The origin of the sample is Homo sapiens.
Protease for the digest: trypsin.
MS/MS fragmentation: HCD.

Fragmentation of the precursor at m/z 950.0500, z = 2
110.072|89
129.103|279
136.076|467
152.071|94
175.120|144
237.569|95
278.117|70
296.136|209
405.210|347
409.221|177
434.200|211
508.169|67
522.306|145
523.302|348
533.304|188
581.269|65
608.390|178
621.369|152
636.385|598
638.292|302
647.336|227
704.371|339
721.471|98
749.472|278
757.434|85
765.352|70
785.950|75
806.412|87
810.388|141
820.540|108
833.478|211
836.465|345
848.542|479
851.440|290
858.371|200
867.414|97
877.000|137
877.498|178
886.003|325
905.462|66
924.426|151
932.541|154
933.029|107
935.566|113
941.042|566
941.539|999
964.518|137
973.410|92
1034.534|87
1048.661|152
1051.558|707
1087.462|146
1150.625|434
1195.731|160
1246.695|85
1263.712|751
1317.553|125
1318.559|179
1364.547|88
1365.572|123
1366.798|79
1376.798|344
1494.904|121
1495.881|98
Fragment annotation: {"p-17^2": 941.539, "y12": 1263.712, "y10": 1051.558, "b6": 636.385, "p-18^2": 941.042, "b8": 848.542, "y11": 1150.625, "b5": 523.302, "y4": 405.210, "y16^2": 836.465, "y13": 1376.798, "y7": 704.371, "y17^2": 886.003, "y8": 851.440, "y1-18": 129.103, "b7": 749.472, "b16^2": 833.478, "int(TGH)": 296.136, "y5": 533.304, "a6": 608.390, "y17-17^2": 877.498, "int(TGHI)": 409.221, "b11": 1195.731, "b10": 1048.661, "y9": 964.518, "b17^2": 877.000, "b14": 1494.904, "b9": 935.566, "a8": 820.540, "a7": 721.471, "immonium H": 110.072, "y10-17": 1034.534, "y12-17": 1246.695, "y14^2": 757.434, "b13": 1366.798, "y15^2": 785.950}
First choice: KVTGHILVSLFGNKGNSK - 99%
Modifications: none | Chemical formula: C85H143N25O24 | Calculated monoisotopic mass: 1898.0738 Da | Protein: Pancreatic triacylglycerol lipase (PNLIP, P16233) | Protein positions: 367-384 | Precursor neutral mass: 1898.085 Da | Residues the ladder does not order: G12-N13, G15-N16